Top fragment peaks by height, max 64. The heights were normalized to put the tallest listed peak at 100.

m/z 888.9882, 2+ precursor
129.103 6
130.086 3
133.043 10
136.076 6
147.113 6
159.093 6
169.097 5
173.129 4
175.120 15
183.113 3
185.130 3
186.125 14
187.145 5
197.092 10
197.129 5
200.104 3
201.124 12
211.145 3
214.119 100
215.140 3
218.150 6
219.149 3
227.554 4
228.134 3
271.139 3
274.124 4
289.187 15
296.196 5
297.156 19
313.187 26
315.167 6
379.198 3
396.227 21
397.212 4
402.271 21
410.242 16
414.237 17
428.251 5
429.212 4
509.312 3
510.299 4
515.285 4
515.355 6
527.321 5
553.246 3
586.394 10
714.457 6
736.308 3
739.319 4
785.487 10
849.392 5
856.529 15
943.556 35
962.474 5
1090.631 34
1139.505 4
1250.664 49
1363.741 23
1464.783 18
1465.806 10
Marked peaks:
y1: 147.113
y2: 218.150
y3: 289.187
y4: 402.271
y5: 515.355
y6: 586.394
y7: 714.457
y8: 785.487
y9: 856.529
y10: 943.556
y11: 1090.631
y12: 1250.664
y13: 1363.741
y14: 1464.783
b2: 214.119
b3: 313.187
b4: 414.237
b5: 527.321
y1-H2O: 129.103
y1-NH3: 130.086
y2-NH3: 201.124
b2-NH3: 197.092
b4-H2O: 396.227
b4-NH3: 397.212
b5-H2O: 509.312
b5-NH3: 510.299
a2: 186.125
AI internal: 185.130
TL-CO internal: 187.145
TL-H2O internal: 197.129
AQ internal: 200.104
TL internal: 215.140
AAQ internal: 271.139
LC[Carbamidomethyl] internal: 274.124
NVT-H2O internal: 297.156
NVT internal: 315.167
NVTL internal: 428.251
immonium C(cam): 133.043
Rank 1: VNVTLC[Carbamidomethyl]FSAAQAILAAK (99%)
Chemical formula: C79H133N21O23S; Calculated monoisotopic mass: 1775.9604 Da; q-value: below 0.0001; Measured neutral mass: 1775.962 Da; Residues the ladder does not order: V1-N2

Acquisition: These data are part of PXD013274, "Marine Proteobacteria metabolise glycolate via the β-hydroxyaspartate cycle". The specimen is from Paracoccus denitrificans PD1222. Sample details: strain: PD1222; material: cells; time: mid-exponential phase; extract: SDS lysate, tryptic peptides (SP3). Protease: trypsin. Spectrometer: Q Exactive.